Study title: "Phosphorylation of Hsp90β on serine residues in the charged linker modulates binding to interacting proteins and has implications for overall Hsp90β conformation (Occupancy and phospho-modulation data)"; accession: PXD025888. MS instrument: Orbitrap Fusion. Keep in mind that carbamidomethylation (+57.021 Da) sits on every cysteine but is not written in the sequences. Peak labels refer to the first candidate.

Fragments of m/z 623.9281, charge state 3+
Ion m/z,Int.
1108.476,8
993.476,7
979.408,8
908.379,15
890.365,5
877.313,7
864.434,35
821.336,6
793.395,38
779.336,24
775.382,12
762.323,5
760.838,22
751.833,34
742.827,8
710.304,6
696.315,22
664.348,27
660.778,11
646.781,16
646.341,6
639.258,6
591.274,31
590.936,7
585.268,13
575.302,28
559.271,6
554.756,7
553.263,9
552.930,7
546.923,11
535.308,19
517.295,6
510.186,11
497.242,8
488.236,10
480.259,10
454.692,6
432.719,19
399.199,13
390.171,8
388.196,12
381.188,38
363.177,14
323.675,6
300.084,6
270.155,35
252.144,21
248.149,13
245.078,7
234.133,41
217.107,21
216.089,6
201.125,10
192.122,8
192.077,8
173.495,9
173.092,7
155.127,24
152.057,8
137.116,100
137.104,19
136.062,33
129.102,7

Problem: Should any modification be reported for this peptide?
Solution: Yes. To report: a heavy SILAC label on K2, phosphorylation on S5, a heavy SILAC label on K12 and a heavy SILAC label on K15.

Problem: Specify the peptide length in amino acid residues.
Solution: The peptide is 15 residues long.

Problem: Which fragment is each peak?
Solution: {"y1 +K[Label:13C(6)15N(2)]": 155.127, "y2 +D": 270.155, "y3 +E": 399.199, "y4 +K[Label:13C(6)15N(2)]": 535.308, "y5 +E": 664.348, "y6 +E": 793.395, "y7 +A": 864.434, "y7++": 432.719, "y8 +E": 993.476, "y8++": 497.242, "y9++ +D": 554.756, "b2 +DK[Label:13C(6)15N(2)]": 252.144, "b3 +E": 381.188, "b4 +V": 480.259, "b7 +S[Phospho]DD": 877.313, "y1-H2O": 137.116, "y4-H2O": 517.295, "y5-H2O": 646.341, "y5-H2O++": 323.675, "y6-H2O": 775.382, "y6-H2O++": 388.196, "y8-H2O++": 488.236, "y11-H3PO4++": 646.781, "y12-H3PO4++": 696.315, "y13-H3PO4++": 760.838, "b2-H2O": 234.133, "b3-H2O": 363.177, "b7-H3PO4": 779.336, "b7-H3PO4++": 390.171, "b8-H3PO4": 908.379, "b8-H3PO4++": 454.692, "b9-H3PO4": 979.408, "b13-H3PO4++": 751.833, "precursor-H3PO4+++": 591.274, "internal DE": 245.078}

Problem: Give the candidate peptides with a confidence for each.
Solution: DK[Label:13C(6)15N(2)]EVS[Phospho]DDEAEEK[Label:13C(6)15N(2)]EDK[Label:13C(6)15N(2)] (99%)